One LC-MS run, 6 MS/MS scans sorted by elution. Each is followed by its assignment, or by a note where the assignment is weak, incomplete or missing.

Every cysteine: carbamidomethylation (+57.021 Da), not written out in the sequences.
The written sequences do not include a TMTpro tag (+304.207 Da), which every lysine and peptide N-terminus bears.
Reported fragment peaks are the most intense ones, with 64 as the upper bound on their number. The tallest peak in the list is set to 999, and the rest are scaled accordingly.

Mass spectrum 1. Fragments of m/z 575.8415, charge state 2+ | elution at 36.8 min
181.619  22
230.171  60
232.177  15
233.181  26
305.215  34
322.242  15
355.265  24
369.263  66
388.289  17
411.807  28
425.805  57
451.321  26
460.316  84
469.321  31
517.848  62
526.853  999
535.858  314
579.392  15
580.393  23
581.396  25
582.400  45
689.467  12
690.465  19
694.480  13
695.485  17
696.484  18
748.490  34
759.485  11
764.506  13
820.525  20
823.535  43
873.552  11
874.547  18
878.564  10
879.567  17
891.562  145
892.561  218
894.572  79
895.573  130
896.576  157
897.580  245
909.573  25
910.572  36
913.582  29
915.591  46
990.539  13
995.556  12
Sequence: no peptide assigned
Precursor neutral mass: 1149.668 Da

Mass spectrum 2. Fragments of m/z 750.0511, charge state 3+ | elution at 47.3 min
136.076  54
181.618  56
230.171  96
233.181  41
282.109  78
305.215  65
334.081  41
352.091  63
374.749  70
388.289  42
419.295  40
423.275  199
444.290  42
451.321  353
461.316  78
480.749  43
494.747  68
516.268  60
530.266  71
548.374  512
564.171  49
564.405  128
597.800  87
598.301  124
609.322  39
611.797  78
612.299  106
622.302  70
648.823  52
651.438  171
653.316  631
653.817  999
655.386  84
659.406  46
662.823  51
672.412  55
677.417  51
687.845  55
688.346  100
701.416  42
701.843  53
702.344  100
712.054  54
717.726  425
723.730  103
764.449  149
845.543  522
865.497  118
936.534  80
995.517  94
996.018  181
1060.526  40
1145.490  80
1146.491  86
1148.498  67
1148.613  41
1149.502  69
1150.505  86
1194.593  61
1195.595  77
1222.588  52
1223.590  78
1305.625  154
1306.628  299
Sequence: none found
Precursor neutral mass: 2247.131 Da

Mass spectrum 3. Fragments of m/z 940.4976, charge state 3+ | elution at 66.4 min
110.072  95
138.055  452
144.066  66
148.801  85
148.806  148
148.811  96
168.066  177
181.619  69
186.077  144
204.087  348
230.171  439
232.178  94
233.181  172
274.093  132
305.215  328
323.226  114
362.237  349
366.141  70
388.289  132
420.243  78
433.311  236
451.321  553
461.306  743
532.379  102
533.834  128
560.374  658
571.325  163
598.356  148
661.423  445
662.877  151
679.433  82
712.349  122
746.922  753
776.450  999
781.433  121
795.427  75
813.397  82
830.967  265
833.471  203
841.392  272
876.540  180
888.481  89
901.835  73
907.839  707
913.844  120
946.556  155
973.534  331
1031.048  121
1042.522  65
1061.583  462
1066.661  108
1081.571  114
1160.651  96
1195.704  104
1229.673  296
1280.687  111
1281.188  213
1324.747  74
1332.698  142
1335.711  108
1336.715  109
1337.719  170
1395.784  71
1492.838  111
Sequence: unidentified
Precursor neutral mass: 2818.471 Da

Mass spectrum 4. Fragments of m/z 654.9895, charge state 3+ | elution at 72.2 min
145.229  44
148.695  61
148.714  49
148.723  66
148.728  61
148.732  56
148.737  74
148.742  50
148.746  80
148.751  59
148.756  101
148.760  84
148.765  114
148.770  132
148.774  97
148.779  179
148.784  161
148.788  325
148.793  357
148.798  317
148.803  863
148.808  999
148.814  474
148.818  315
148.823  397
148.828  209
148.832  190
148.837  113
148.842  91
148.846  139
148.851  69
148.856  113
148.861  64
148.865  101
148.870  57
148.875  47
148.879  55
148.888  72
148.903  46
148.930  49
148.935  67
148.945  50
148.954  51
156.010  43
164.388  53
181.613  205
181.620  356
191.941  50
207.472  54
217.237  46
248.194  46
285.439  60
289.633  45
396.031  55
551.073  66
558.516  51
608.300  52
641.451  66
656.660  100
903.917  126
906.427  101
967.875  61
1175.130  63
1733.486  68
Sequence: unidentified
Precursor neutral mass: 1961.947 Da

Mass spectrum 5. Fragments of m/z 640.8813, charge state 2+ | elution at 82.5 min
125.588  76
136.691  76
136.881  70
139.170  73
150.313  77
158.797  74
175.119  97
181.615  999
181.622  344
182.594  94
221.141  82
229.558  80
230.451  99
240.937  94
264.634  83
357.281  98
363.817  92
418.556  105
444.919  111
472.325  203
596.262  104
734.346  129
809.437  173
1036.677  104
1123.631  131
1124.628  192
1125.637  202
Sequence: ELFDLALR [0.50]
Precursor neutral mass: 1279.748 Da
Peak annotations:
125.588  76 = unknown
136.691  76 = unknown
136.881  70 = unknown
139.170  73 = unknown
150.313  77 = unknown
158.797  74 = unknown
175.119  97 = y1
181.615  999 = unknown
181.622  344 = unknown
182.594  94 = unknown
221.141  82 = unknown
229.558  80 = unknown
230.451  99 = unknown
240.937  94 = unknown
264.634  83 = unknown
357.281  98 = unknown
363.817  92 = unknown
418.556  105 = unknown
444.919  111 = unknown
472.325  203 = y4
596.262  104 = unknown
734.346  129 = unknown
809.437  173 = b4
1036.677  104 = unknown
1123.631  131 = unknown
1124.628  192 = unknown
1125.637  202 = unknown

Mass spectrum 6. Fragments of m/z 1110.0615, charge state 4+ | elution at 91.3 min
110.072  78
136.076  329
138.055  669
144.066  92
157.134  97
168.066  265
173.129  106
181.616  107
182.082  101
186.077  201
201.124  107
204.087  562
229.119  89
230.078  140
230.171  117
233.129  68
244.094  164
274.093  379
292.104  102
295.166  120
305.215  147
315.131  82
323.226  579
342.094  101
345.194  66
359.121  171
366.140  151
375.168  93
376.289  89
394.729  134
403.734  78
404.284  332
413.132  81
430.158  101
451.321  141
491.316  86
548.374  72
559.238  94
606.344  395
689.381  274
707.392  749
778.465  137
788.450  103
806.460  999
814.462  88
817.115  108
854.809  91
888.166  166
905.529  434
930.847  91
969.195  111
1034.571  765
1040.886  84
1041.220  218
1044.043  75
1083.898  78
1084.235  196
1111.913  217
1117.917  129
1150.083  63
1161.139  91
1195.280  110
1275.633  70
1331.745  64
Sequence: unassigned
Precursor neutral mass: 4436.217 Da

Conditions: This one is from Mus musculus. Recorded for this sample: strain: C57BL/6J; material: substantia nigra; extract: phosphopeptide enrichment (Fe-NTA); method: TMTpro multiplex, Orbitrap LC-MS/MS; mixed conditions: alpha-synuclein monomer or preformed fibril injection, normoxia (21% oxygen) or hypoxia (11% oxygen). Proteins were subjected to digestion with trypsin. Fragmentation | HCD.